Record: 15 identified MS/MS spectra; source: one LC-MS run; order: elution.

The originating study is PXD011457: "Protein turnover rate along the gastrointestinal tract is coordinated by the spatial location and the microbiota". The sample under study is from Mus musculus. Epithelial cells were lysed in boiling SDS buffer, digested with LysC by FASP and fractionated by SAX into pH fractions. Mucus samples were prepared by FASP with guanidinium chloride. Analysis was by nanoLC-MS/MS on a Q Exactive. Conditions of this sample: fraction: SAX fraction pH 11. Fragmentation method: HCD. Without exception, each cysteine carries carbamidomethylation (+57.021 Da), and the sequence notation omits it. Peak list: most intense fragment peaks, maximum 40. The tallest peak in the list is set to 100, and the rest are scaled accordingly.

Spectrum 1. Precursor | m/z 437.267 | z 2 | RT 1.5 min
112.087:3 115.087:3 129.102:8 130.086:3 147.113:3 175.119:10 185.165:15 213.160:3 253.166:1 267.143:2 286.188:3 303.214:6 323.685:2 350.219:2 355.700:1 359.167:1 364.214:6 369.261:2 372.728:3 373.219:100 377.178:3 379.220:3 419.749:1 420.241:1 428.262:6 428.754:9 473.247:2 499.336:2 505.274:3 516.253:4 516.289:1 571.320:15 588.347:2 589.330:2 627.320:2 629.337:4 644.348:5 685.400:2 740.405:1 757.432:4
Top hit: VIRSDRK - 98%
Marked peaks:
112.087 3 immonium R-NH3
115.087 3 none
129.102 8 y_1-H2O
130.086 3 y_1-NH3
147.113 3 y_1
175.119 10 none
185.165 15 a_2
213.160 3 b_2
253.166 1 none
267.143 2 none
286.188 3 y_2-NH3
303.214 6 y_2
323.685 2 none
350.219 2 none
355.700 1 b_6-NH3++
359.167 1 internal RSD
364.214 6 b_6++
369.261 2 b_3
372.728 3 none
373.219 100 none
377.178 3 none
379.220 3 y_6-NH3++
419.749 1 none
420.241 1 none
428.262 6 precursor-H2O++
428.754 9 precursor-NH3++
473.247 2 none
499.336 2 none
505.274 3 y_4
516.253 4 none
516.289 1 none
571.320 15 b_5
588.347 2 none
589.330 2 none
627.320 2 none
629.337 4 none
644.348 5 y_5-NH3
685.400 2 none
740.405 1 none
757.432 4 y_6-NH3

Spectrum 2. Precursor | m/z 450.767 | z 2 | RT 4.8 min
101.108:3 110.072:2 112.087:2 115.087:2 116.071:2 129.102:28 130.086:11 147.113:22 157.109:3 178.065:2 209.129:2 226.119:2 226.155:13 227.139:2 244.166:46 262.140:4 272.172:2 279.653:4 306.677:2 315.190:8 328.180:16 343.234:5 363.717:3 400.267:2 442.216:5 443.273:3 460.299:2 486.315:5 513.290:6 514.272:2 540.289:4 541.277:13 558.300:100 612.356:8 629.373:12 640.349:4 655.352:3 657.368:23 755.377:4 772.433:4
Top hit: RKGTDVPK - 99%
Marked peaks:
101.108 3 immonium K
110.072 2 none
112.087 2 immonium R-NH3
115.087 2 none
116.071 2 none
129.102 28 y_1-H2O
130.086 11 y_1-NH3
147.113 22 y_1
157.109 3 none
178.065 2 none
209.129 2 none
226.119 2 none
226.155 13 y_2-H2O
227.139 2 y_2-NH3
244.166 46 y_2
262.140 4 none
272.172 2 none
279.653 4 b_5++
306.677 2 none
315.190 8 none
328.180 16 none
343.234 5 y_3
363.717 3 none
400.267 2 none
442.216 5 none
443.273 3 b_4
460.299 2 none
486.315 5 none
513.290 6 none
514.272 2 none
540.289 4 b_5-H2O
541.277 13 b_5-NH3
558.300 100 b_5
612.356 8 none
629.373 12 a_6
640.349 4 none
655.352 3 none
657.368 23 b_6
755.377 4 none
772.433 4 none

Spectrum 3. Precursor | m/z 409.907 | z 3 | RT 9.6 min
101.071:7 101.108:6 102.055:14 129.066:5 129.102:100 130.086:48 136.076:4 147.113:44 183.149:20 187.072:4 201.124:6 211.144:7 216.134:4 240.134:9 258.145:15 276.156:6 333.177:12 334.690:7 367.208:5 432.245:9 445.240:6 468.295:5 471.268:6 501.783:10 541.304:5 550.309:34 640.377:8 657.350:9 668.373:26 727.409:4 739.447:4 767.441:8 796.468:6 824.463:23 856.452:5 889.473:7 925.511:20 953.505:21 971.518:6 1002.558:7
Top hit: KPLTRAEVGEK - 99%
Marked peaks:
101.071 7 none
101.108 6 a_1
102.055 14 immonium E
129.066 5 none
129.102 100 y_1-H2O
130.086 48 y_1-NH3
136.076 4 none
147.113 44 y_1
183.149 20 none
187.072 4 none
201.124 6 none
211.144 7 none
216.134 4 none
240.134 9 none
258.145 15 y_2-H2O
276.156 6 y_2
333.177 12 y_3
334.690 7 none
367.208 5 y_10+++
432.245 9 y_4
445.240 6 y_8++
468.295 5 internal PLTR
471.268 6 none
501.783 10 y_9++
541.304 5 b_10++
550.309 34 y_10++
640.377 8 none
657.350 9 none
668.373 26 internal PLTRAE
727.409 4 none
739.447 4 none
767.441 8 none
796.468 6 b_7
824.463 23 none
856.452 5 none
889.473 7 y_8
925.511 20 none
953.505 21 none
971.518 6 none
1002.558 7 y_9

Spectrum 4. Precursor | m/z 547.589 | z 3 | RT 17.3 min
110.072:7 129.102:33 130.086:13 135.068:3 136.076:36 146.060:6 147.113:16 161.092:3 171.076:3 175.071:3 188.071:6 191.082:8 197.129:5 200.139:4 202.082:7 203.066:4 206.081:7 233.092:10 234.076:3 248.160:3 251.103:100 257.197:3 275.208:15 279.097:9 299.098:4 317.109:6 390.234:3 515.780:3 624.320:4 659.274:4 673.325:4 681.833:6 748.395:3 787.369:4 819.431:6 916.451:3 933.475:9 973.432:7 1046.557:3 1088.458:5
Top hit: DYDSNLNASRDDKK - 99%
Marked peaks:
110.072 7 none
129.102 33 y_1-H2O
130.086 13 y_1-NH3
135.068 3 none
136.076 36 immonium Y
146.060 6 none
147.113 16 y_1
161.092 3 none
171.076 3 none
175.071 3 internal DS-CO
188.071 6 none
191.082 8 none
197.129 5 none
200.139 4 none
202.082 7 internal SN
203.066 4 internal DS
206.081 7 none
233.092 10 none
234.076 3 none
248.160 3 none
251.103 100 a_2
257.197 3 y_2-H2O
275.208 15 y_2
279.097 9 b_2
299.098 4 internal DSN-H2O
317.109 6 internal DSN
390.234 3 y_3
515.780 3 none
624.320 4 y_11++
659.274 4 none
673.325 4 y_12-NH3++
681.833 6 y_12++
748.395 3 y_6
787.369 4 none
819.431 6 y_7
916.451 3 y_8-NH3
933.475 9 y_8
973.432 7 none
1046.557 3 y_9
1088.458 5 none

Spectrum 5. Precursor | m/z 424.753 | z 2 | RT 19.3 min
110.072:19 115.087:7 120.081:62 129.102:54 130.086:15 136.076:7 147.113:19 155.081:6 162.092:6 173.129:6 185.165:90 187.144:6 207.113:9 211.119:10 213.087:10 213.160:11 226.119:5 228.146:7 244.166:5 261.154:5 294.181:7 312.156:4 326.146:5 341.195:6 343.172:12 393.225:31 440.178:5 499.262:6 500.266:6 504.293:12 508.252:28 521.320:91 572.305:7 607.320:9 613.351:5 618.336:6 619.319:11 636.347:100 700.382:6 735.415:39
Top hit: IVDARFK - 99%
Marked peaks:
110.072 19 none
115.087 7 none
120.081 62 immonium F
129.102 54 y_1-H2O
130.086 15 y_1-NH3
136.076 7 none
147.113 19 y_1
155.081 6 none
162.092 6 none
173.129 6 none
185.165 90 a_2
187.144 6 none
207.113 9 none
211.119 10 none
213.087 10 none
213.160 11 b_2
226.119 5 none
228.146 7 internal AR
244.166 5 none
261.154 5 none
294.181 7 y_2
312.156 4 none
326.146 5 none
341.195 6 none
343.172 12 internal DAR
393.225 31 none
440.178 5 none
499.262 6 none
500.266 6 none
504.293 12 y_4-NH3
508.252 28 none
521.320 91 y_4
572.305 7 none
607.320 9 none
613.351 5 none
618.336 6 y_5-H2O
619.319 11 y_5-NH3
636.347 100 y_5
700.382 6 none
735.415 39 y_6

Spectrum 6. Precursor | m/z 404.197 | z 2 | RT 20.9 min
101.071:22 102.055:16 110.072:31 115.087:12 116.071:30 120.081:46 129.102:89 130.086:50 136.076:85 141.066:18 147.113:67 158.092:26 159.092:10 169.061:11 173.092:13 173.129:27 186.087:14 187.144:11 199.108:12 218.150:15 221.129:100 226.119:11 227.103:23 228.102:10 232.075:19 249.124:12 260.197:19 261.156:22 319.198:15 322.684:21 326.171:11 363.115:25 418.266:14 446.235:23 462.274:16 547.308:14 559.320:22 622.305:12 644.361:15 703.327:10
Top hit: NACAMLK - 95%
Marked peaks:
101.071 22 none
102.055 16 none
110.072 31 none
115.087 12 none
116.071 30 none
120.081 46 none
129.102 89 y_1-H2O
130.086 50 y_1-NH3
136.076 85 none
141.066 18 none
147.113 67 y_1
158.092 26 a_2
159.092 10 none
169.061 11 b_2-NH3
173.092 13 none
173.129 27 none
186.087 14 b_2
187.144 11 none
199.108 12 none
218.150 15 none
221.129 100 none
226.119 11 none
227.103 23 none
228.102 10 none
232.075 19 none
249.124 12 none
260.197 19 y_2
261.156 22 none
319.198 15 none
322.684 21 none
326.171 11 none
363.115 25 internal CAM
418.266 14 none
446.235 23 none
462.274 16 y_4
547.308 14 none
559.320 22 none
622.305 12 y_5
644.361 15 none
703.327 10 none

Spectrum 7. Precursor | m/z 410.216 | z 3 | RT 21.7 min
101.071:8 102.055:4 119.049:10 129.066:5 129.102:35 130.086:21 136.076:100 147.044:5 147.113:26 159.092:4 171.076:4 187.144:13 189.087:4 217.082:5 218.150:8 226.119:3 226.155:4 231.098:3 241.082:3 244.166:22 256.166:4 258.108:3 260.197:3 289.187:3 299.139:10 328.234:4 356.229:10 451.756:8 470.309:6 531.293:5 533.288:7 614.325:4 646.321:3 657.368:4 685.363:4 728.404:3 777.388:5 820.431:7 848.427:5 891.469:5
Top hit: YYLRESQAAK - 99%
Marked peaks:
101.071 8 immonium Q
102.055 4 immonium E
119.049 10 none
129.066 5 none
129.102 35 y_1-H2O
130.086 21 y_1-NH3
136.076 100 immonium Y
147.044 5 none
147.113 26 y_1
159.092 4 none
171.076 4 none
187.144 13 none
189.087 4 internal ES-CO
217.082 5 internal ES
218.150 8 y_2
226.119 3 none
226.155 4 none
231.098 3 none
241.082 3 none
244.166 22 none
256.166 4 none
258.108 3 none
260.197 3 none
289.187 3 y_3
299.139 10 a_2
328.234 4 none
356.229 10 none
451.756 8 y_8++
470.309 6 none
531.293 5 none
533.288 7 y_9++
614.325 4 none
646.321 3 none
657.368 4 none
685.363 4 none
728.404 3 none
777.388 5 none
820.431 7 none
848.427 5 none
891.469 5 none

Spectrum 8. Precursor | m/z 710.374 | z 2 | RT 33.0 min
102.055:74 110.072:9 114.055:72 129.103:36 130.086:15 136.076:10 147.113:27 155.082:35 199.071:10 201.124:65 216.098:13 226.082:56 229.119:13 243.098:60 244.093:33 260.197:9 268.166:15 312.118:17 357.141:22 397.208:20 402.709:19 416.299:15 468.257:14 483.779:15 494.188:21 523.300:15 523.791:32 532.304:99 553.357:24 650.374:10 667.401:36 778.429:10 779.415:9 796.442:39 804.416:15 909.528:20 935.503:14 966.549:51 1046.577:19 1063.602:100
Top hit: (+42.01)-AENPGLENHRIK - 99%
Marked peaks:
102.055 74 immonium E
110.072 9 immonium H
114.055 72 b_1
129.103 36 y_1-H2O
130.086 15 y_1-NH3
136.076 10 none
147.113 27 y_1
155.082 35 internal PG
199.071 10 none
201.124 65 none
216.098 13 internal EN-CO
226.082 56 internal EN-H2O
229.119 13 none
243.098 60 b_2
244.093 33 internal EN
260.197 9 y_2
268.166 15 internal PGL
312.118 17 none
357.141 22 b_3
397.208 20 internal PGLE
402.709 19 none
416.299 15 y_3
468.257 14 none
483.779 15 y_8++
494.188 21 b_5-NH3
523.300 15 y_9-H2O++
523.791 32 y_9-NH3++
532.304 99 y_9++
553.357 24 y_4
650.374 10 y_5-NH3
667.401 36 y_5
778.429 10 y_6-H2O
779.415 9 y_6-NH3
796.442 39 y_6
804.416 15 none
909.528 20 y_7
935.503 14 none
966.549 51 y_8
1046.577 19 y_9-NH3
1063.602 100 y_9

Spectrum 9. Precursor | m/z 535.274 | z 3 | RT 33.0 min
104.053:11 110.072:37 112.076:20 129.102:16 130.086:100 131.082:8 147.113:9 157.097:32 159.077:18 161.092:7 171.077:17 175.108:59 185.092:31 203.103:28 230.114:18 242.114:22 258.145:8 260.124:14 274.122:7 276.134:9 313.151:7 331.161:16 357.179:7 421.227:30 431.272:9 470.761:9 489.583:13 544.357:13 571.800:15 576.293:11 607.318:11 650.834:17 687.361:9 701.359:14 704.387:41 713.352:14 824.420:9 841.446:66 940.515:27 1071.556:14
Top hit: TTTSAAMVHCLRQK - 99%
Marked peaks:
104.053 11 immonium M
110.072 37 immonium H
112.076 20 none
129.102 16 y_1-H2O
130.086 100 y_1-NH3
131.082 8 internal SA-CO
147.113 9 y_1
157.097 32 none
159.077 18 internal SA
161.092 7 none
171.077 17 none
175.108 59 a_2
185.092 31 b_2-H2O
203.103 28 b_2
230.114 18 internal SAA
242.114 22 internal TSA-H2O
258.145 8 y_2-NH3
260.124 14 internal TSA
274.122 7 internal CL
276.134 9 none
313.151 7 none
331.161 16 internal TSAA
357.179 7 none
421.227 30 y_6++
431.272 9 y_3
470.761 9 y_7++
489.583 13 none
544.357 13 y_4
571.800 15 y_9++
576.293 11 none
607.318 11 y_10++
650.834 17 y_11++
687.361 9 y_5-NH3
701.359 14 y_12++
704.387 41 y_5
713.352 14 none
824.420 9 y_6-NH3
841.446 66 y_6
940.515 27 y_7
1071.556 14 y_8

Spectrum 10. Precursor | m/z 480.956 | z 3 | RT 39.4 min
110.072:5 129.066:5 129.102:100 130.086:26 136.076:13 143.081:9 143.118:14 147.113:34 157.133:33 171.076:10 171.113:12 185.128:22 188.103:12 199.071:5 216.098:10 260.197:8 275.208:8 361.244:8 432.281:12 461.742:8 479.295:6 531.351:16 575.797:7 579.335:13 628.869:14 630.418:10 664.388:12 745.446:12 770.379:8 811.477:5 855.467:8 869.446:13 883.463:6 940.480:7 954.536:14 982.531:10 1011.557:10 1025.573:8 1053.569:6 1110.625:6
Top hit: LAVAEVRAENLKK - 99%
Marked peaks:
110.072 5 none
129.066 5 none
129.102 100 y_1-H2O
130.086 26 y_1-NH3
136.076 13 none
143.081 9 none
143.118 14 none
147.113 34 y_1
157.133 33 a_2
171.076 10 none
171.113 12 none
185.128 22 b_2
188.103 12 none
199.071 5 none
216.098 10 none
260.197 8 none
275.208 8 y_2
361.244 8 none
432.281 12 none
461.742 8 none
479.295 6 y_8++
531.351 16 none
575.797 7 none
579.335 13 y_10++
628.869 14 y_11++
630.418 10 none
664.388 12 y_12++
745.446 12 none
770.379 8 none
811.477 5 none
855.467 8 none
869.446 13 none
883.463 6 none
940.480 7 none
954.536 14 none
982.531 10 none
1011.557 10 none
1025.573 8 a_10
1053.569 6 b_10
1110.625 6 none

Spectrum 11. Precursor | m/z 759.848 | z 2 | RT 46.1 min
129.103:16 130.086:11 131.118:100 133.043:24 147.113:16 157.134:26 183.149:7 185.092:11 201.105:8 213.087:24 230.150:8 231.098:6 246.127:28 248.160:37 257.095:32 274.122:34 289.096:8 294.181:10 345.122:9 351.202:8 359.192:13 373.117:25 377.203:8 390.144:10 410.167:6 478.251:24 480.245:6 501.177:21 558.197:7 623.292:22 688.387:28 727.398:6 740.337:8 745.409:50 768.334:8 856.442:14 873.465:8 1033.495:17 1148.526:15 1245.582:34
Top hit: ICPDCQGPLTETK - 99%
Marked peaks:
129.103 16 y_1-H2O
130.086 11 y_1-NH3
131.118 100 none
133.043 24 immonium C(cam)
147.113 16 y_1
157.134 26 none
183.149 7 none
185.092 11 internal PD-CO
201.105 8 none
213.087 24 internal PD
230.150 8 y_2-H2O
231.098 6 internal TE
246.127 28 a_2
248.160 37 y_2
257.095 32 none
274.122 34 b_2
289.096 8 internal CQ
294.181 10 none
345.122 9 none
351.202 8 none
359.192 13 y_3-H2O
373.117 25 internal CPD
377.203 8 y_3
390.144 10 none
410.167 6 none
478.251 24 y_4
480.245 6 none
501.177 21 internal PDCQ
558.197 7 internal PDCQG
623.292 22 y_11++
688.387 28 y_6
727.398 6 y_7-H2O
740.337 8 none
745.409 50 y_7
768.334 8 none
856.442 14 y_8-NH3
873.465 8 y_8
1033.495 17 y_9
1148.526 15 y_10
1245.582 34 y_11

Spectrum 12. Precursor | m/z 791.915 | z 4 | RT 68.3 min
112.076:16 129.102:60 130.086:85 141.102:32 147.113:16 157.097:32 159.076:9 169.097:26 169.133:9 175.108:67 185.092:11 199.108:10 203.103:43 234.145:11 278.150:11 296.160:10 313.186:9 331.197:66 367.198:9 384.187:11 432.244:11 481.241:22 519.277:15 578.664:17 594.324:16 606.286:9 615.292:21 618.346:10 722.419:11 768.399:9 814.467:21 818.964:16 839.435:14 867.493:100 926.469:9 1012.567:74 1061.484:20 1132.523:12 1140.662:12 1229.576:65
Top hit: TTPASGERGIASTSDPPTANIKPTPVVSTPSK - 90%
Marked peaks:
112.076 16 none
129.102 60 y_1-H2O
130.086 85 y_1-NH3
141.102 32 internal PA-CO
147.113 16 y_1
157.097 32 y_3-H2O++
159.076 9 internal AS
169.097 26 internal PA
169.133 9 none
175.108 67 a_2
185.092 11 b_2-H2O
199.108 10 internal TP
203.103 43 b_2
234.145 11 y_2
278.150 11 internal PPT-H2O
296.160 10 internal PPT
313.186 9 y_3-H2O
331.197 66 y_3
367.198 9 internal PPTA
384.187 11 internal PTAN
432.244 11 y_4
481.241 22 internal PPTAN
519.277 15 y_5
578.664 17 y_17+++
594.324 16 internal PPTANI
606.286 9 none
615.292 21 none
618.346 10 y_6
722.419 11 none
768.399 9 none
814.467 21 y_8
818.964 16 y_16++
839.435 14 none
867.493 100 y_17++
926.469 9 none
1012.567 74 y_10
1061.484 20 none
1132.523 12 none
1140.662 12 y_11
1229.576 65 none

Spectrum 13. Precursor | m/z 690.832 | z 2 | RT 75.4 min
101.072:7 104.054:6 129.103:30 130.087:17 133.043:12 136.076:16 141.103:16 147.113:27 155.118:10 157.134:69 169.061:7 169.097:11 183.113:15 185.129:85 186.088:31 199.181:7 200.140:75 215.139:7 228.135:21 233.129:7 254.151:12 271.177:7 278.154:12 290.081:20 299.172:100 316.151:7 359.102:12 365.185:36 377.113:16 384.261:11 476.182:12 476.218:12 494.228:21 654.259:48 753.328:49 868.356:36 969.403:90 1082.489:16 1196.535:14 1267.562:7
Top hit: IANITDVCESMK - 99%
Marked peaks:
101.072 7 none
104.054 6 immonium M
129.103 30 y_1-H2O
130.087 17 y_1-NH3
133.043 12 immonium C(cam)
136.076 16 none
141.103 16 none
147.113 27 y_1
155.118 10 none
157.134 69 a_2
169.061 7 none
169.097 11 none
183.113 15 none
185.129 85 b_2
186.088 31 internal AN
199.181 7 none
200.140 75 internal NI-CO
215.139 7 internal IT
228.135 21 internal NI
233.129 7 none
254.151 12 none
271.177 7 a_3
278.154 12 y_2
290.081 20 internal CE
299.172 100 b_3
316.151 7 internal TDV
359.102 12 internal CES-H2O
365.185 36 y_3
377.113 16 internal CES
384.261 11 none
476.182 12 internal TDVC
476.218 12 y_4-H2O
494.228 21 y_4
654.259 48 y_5
753.328 49 y_6
868.356 36 y_7
969.403 90 y_8
1082.489 16 y_9
1196.535 14 y_10
1267.562 7 y_11

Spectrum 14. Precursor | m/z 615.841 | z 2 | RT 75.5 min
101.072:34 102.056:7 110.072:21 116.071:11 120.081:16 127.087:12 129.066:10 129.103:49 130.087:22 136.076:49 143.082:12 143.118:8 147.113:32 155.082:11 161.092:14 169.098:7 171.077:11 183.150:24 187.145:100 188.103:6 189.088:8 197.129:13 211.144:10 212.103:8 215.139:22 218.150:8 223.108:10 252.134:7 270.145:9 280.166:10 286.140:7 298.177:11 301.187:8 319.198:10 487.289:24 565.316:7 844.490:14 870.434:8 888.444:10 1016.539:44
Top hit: TLGDLVREAEK - 90%
Marked peaks:
101.072 34 none
102.056 7 immonium E
110.072 21 none
116.071 11 none
120.081 16 none
127.087 12 none
129.066 10 none
129.103 49 y_1-H2O
130.087 22 y_1-NH3
136.076 49 none
143.082 12 none
143.118 8 none
147.113 32 y_1
155.082 11 none
161.092 14 none
169.098 7 none
171.077 11 none
183.150 24 none
187.145 100 a_2
188.103 6 none
189.088 8 none
197.129 13 b_2-H2O
211.144 10 none
212.103 8 none
215.139 22 b_2
218.150 8 none
223.108 10 none
252.134 7 none
270.145 9 none
280.166 10 none
286.140 7 internal LGD
298.177 11 none
301.187 8 none
319.198 10 none
487.289 24 none
565.316 7 y_10++
844.490 14 y_7
870.434 8 none
888.444 10 none
1016.539 44 y_9

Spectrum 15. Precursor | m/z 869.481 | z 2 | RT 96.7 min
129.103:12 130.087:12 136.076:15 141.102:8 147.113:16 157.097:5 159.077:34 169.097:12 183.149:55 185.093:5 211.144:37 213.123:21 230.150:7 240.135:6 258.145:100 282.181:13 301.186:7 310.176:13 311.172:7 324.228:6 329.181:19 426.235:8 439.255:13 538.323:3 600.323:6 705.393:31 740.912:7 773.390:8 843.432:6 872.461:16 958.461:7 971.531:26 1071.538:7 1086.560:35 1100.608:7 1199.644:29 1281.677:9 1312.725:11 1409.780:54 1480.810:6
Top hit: TGVAPIIDVVRSGYYK - 99%
Marked peaks:
129.103 12 y_1-H2O
130.087 12 y_1-NH3
136.076 15 immonium Y
141.102 8 internal AP-CO
147.113 16 y_1
157.097 5 internal GV
159.077 34 b_2
169.097 12 internal AP
183.149 55 internal PI-CO
185.093 5 none
211.144 37 internal PI
213.123 21 none
230.150 7 a_3
240.135 6 b_3-H2O
258.145 100 b_3
282.181 13 internal API
301.186 7 a_4
310.176 13 y_2
311.172 7 b_4-H2O
324.228 6 internal PII
329.181 19 b_4
426.235 8 b_5
439.255 13 internal PIID
538.323 3 internal PIIDV
600.323 6 y_10++
705.393 31 y_12++
740.912 7 y_13++
773.390 8 y_6
843.432 6 none
872.461 16 y_7
958.461 7 none
971.531 26 y_8
1071.538 7 none
1086.560 35 y_9
1100.608 7 none
1199.644 29 y_10
1281.677 9 none
1312.725 11 y_11
1409.780 54 y_12
1480.810 6 y_13